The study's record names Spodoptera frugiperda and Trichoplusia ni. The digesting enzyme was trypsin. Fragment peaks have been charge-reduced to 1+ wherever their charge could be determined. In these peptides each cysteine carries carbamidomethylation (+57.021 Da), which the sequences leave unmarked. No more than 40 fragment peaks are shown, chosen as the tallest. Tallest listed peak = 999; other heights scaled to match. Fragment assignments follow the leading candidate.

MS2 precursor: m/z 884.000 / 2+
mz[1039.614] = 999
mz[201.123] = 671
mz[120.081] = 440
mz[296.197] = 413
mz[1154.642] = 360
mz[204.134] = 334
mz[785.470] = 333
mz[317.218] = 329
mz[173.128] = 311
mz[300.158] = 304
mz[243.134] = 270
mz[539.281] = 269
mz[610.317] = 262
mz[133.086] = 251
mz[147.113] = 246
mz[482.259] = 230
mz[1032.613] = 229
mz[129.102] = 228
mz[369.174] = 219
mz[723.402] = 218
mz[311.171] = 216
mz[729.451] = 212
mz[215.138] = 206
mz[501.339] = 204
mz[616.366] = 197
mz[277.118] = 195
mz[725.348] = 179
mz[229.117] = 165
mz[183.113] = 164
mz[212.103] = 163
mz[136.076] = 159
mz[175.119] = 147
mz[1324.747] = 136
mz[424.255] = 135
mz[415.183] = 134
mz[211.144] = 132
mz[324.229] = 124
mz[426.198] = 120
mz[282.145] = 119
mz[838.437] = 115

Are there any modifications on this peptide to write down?
No modification to report.

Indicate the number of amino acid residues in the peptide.
It has 17 residues.

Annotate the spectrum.
y1: 147.11
y2: 204.13
y3: 317.22
y5: 501.34
y6: 616.37
y7: 729.45
y10: 1039.61
y11: 1154.64
y13: 1324.75
b2: 201.12
y1-H2O: 129.10
b2-H2O: 183.11
b3-H2O: 296.20
b5-H2O: 482.26
a2: 173.13
internal PN: 212.10
internal LE-CO: 215.14
internal LD: 229.12
internal LE: 243.13
internal LEG-H2O: 282.15
internal LEG: 300.16
internal PNV: 311.17
internal EGLD: 415.18
internal PNVL: 424.26
internal DPNV: 426.20
internal PNVLD: 539.28
internal PNVLDA: 610.32

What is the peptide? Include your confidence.
- LSLEGLDPNVLDAILGK	99%